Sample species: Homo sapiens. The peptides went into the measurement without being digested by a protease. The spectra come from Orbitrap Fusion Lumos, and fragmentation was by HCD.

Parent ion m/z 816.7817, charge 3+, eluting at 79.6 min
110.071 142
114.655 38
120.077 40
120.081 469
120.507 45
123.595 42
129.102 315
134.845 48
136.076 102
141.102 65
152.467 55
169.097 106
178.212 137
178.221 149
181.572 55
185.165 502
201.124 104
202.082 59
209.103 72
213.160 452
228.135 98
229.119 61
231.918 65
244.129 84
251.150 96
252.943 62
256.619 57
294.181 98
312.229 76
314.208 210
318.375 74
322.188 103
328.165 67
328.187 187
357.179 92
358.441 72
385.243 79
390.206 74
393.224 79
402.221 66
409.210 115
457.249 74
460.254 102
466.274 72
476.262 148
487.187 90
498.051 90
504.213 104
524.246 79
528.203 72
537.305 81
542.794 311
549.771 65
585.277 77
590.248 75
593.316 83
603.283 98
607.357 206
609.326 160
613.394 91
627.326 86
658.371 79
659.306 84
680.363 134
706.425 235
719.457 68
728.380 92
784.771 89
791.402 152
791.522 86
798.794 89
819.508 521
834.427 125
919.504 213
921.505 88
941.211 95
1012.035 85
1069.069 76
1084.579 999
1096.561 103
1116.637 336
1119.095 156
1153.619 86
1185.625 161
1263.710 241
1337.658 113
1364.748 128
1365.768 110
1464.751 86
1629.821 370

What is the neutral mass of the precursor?
Multiplying (m/z − 1.00728) by 3 gives a neutral mass of 2447.323 Da.

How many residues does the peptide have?
Residue count: 23.

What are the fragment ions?
* 1084.579 = y10
* 819.508 = b8
* 185.165 = a2
* 120.081 = imm. F
* 213.160 = b2
* 1629.821 = y15
* 1116.637 = b11
* 542.794 = y10^2
* 1263.710 = b12
* 706.425 = b7
* 314.208 = b3
* 1185.625 = y11
* 609.326 = y5
* 476.262 = int. PAVHA
* 110.071 = imm. H
* 680.363 = y6
* 1364.748 = b13
* 409.210 = y3
* 169.097 = int. PA
* 201.124 = int. VT
* 322.188 = int. AHL
* 294.181 = y2
* 251.150 = int. HL
* 244.129 = int. DK
* 593.316 = y11^2
* 393.224 = int. LAAH
* 385.243 = int. VTLA
* 1069.069 = b21-18^2
* 209.103 = int. AH
* 141.102 = int. PA-28
* 229.119 = int. LD

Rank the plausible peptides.
* LVTLAAHLPAEFTPAVHASLDKF, probability 0.99

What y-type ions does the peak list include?
y2, y3, y5, y6, y10, y11 and y15.

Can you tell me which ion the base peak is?
m/z 1084.579 corresponds to y10, i.e. the last 10 residues (PAVHASLDKF), charge 1+.

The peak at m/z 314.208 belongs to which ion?
The peak at m/z 314.208 belongs to b3, i.e. the first 3 residues (LVT), charge 1+.